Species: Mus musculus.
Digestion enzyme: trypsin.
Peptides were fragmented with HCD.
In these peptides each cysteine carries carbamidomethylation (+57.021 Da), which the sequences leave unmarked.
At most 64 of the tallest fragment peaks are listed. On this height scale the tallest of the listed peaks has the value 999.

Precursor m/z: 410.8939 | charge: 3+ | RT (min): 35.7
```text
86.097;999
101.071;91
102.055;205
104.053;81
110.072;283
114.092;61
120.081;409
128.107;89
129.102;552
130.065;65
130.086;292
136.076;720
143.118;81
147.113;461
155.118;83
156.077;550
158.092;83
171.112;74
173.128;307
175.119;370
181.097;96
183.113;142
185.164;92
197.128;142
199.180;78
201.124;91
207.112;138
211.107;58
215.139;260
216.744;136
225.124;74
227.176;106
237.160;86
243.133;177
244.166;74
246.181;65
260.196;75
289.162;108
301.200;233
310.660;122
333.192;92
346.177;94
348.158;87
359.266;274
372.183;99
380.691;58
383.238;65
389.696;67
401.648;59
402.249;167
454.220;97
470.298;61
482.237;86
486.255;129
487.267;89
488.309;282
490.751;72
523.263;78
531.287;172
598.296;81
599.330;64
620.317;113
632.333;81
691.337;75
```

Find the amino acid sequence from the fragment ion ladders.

In neutral form, the 3+ precursor at m/z 410.8939 has a mass of 1229.660 Da.

From a start of water plus a proton (19.018), the y ions read from the C-terminal end:
y1 175.119: +156.101 = R
y2 289.162: +114.043 = N
y3 402.249: +113.087 = L/I
y4 531.287: +129.038 = E
y5 632.333: +101.046 = T
MH+ - last y ion: 598.33 = residues not identified by this step

b ladder, read from the N-terminal end, beginning with a proton (1.007):
b ion 486.255: +485.248 = residues not identified by this step
b ion 599.330: +113.075 = L/I

Together the steps give [485.248 Da]LTELNR, with each open stretch written as its mass. Read L as L or I.

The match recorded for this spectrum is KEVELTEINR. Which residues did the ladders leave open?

Gap 485.248 -> KEVE (485.249)
Whole peptide: calculated 1229.662 Da, measured 1229.660.

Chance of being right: 99%
Peak assignments:
- 86.097: imm. L/I
- 175.119: y1
- 102.055: imm. E
- 531.287: y4
- 402.249: y3
- 486.255: b4
- 289.162: y2
- 487.267: y8(2+)
- 158.092: y1-17
- 632.333: y5
- 599.330: b5